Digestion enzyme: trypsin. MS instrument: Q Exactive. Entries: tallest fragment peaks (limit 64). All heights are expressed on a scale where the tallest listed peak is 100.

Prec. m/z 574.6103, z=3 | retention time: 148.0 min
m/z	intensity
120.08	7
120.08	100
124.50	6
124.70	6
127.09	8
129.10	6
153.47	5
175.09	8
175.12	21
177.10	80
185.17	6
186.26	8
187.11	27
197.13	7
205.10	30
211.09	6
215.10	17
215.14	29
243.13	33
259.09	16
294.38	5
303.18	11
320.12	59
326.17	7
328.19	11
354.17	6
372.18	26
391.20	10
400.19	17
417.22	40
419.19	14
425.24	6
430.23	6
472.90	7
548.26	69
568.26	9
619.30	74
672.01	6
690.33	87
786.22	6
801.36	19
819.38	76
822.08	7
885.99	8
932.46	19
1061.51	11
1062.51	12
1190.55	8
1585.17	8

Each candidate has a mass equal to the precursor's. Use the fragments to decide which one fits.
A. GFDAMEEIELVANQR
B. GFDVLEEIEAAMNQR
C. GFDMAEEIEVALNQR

Answer: B, GFDVLEEIEAAMNQR. Tally of matched b and y ions: 5 for A, 13 for B and 5 for C.

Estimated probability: 99%
Fragment assignments: y(1) = 175.12 | y(2) = 303.18 | y(3) = 417.22 | y(4) = 548.26 | y(5) = 619.30 | y(6) = 690.33 | y(7) = 819.38 | y(8) = 932.46 | y(9) = 1061.51 | y(10) = 1190.55 | b(2) = 205.10 | b(3) = 320.12 | b(4) = 419.19 | y(3)-NH3 = 400.19 | y(7)-H2O = 801.36 | a(2) = 177.10 | a(4) = 391.20 | int(DV-CO) = 187.11 | int(DV) = 215.10 | int(LE-CO) = 215.14 | int(LE) = 243.13 | int(EE) = 259.09 | int(DVL) = 328.19 | int(LEE-H2O) = 354.17 | int(LEE) = 372.18 | immonium F = 120.08 | y(9) 13C = 1062.51